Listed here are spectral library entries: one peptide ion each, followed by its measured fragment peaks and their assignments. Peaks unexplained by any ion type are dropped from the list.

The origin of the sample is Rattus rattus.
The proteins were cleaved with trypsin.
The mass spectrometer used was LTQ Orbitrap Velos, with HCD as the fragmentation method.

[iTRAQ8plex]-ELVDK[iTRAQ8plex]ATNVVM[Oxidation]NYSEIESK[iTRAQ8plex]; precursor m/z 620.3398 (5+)
102.055 29 Imm-E
136.076 44 Imm-Y
262.086 31 int. M[Oxidation]N
269.677 17 y2 2+
305.210 27 cleaved tag
361.155 13 int. VM[Oxidation]N
425.150 16 int. M[Oxidation]NY
434.252 60 b1
451.315 80 y1
538.346 100 y2
547.337 65 b2
597.367 52 b5 2+
632.887 40 b6 2+
646.405 17 b3
649.381 32 y3-H2O
667.390 52 y3
740.433 85 b8 2+
761.430 23 b4
780.472 21 y4
781.466 16 y4 isotope
789.966 56 b9 2+
839.499 34 b10 2+
Conf.: 99%

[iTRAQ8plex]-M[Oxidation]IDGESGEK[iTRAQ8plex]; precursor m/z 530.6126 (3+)
102.055 25 Imm-E
145.061 12 int. SG
159.077 10 int. GE-CO
187.071 23 int. GE
229.118 10 int. ID
256.093 8 int. GES-H2O
274.103 10 int. GES
305.210 17 cleaved tag
451.315 87 y1
452.245 100 b1
537.334 7 a2
562.348 10 y2-H2O
565.329 17 b2
580.358 18 y2
616.358 22 b3-CH4SO
637.379 32 y3
673.379 10 b4-CH4SO
680.357 23 b3
724.412 27 y4
737.377 21 b4
802.422 13 b5-CH4SO
866.421 15 b5
Conf.: 99%

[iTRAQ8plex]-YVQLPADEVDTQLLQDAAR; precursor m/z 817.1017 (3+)
101.071 8 Imm-Q
141.102 9 int. PA-CO
169.097 9 int. PA
175.119 23 y1
217.082 11 int. DT
230.113 8 int. TQ
242.149 5 int. QL
245.077 14 int. DE
246.156 12 y2
284.124 43 int. PAD
305.209 5 cleaved tag
317.193 41 y3
413.166 39 int. PADE
432.220 23 y4
440.277 10 a1
468.272 59 b1
512.234 7 int. PADEV
539.345 6 a2
543.251 7 y5-NH3
560.278 36 y5
567.341 42 b2
627.261 15 int. PADEVD
667.404 7 a3
673.362 58 y6
695.399 100 b3
780.488 14 a4
786.446 40 y7
808.483 92 b4
897.481 7 y8-NH3
914.505 12 y8
976.572 6 b6
1015.553 15 y9
1091.601 9 b7
1130.578 19 y10
1220.644 8 b8
Conf.: 99%

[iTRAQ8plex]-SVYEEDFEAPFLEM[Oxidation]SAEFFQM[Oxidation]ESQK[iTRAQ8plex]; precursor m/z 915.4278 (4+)
102.055 21 Imm-E
217.134 19 int. PF-CO
245.128 31 int. PF
276.135 15 int. FQ
277.119 26 int. FE
358.213 16 int. PFL
392.147 14 int. EDF
392.241 18 b1
451.313 81 y1
452.311 17 y1 isotope
487.256 24 int. PFLE
491.309 50 b2
562.350 14 y2-NH3
579.370 20 y2
654.371 38 b3
666.402 51 y3
783.413 41 b4
795.450 35 y4
878.481 15 y5-CH4SO
912.458 21 b5
942.484 31 y5
943.500 17 y5 isotope
1027.484 100 b6
1134.532 17 y16-NH3 2+
1143.038 34 y16 2+
1174.552 22 b7
Conf.: 99%

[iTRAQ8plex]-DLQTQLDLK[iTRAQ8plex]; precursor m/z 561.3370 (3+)
101.071 15 Imm-Q
201.124 9 int. LD-CO
212.103 12 int. QT-H2O
229.118 6 int. LD
230.113 17 int. QT
305.209 14 cleaved tag
420.236 100 b1
451.314 86 y1
505.325 9 a2
533.320 54 b2
564.398 53 y2
633.383 6 a3
661.377 57 b3
679.425 37 y3
744.415 16 b4-H2O
762.427 11 b4
792.510 17 y4
890.485 16 b5
1118.597 6 b7
Conf.: 99%

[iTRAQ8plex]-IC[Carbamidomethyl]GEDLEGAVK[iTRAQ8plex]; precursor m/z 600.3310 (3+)
102.055 13 Imm-E
187.071 8 int. GE
243.134 6 int. LE
275.695 8 y2 2+
302.098 9 int. GED
305.209 13 cleaved tag
347.101 6 int. C[Carbamidomethyl]GE
390.298 6 a1
418.293 65 b1
451.314 100 y1
462.128 19 int. C[Carbamidomethyl]GED
550.382 41 y2
578.324 21 b2
621.420 8 y3
635.344 7 b3
678.441 34 y4
764.388 15 b4
807.489 8 y5
861.404 4 b5-H2O
879.414 100 b5
992.497 20 b6
1178.564 6 b8
Conf.: 99%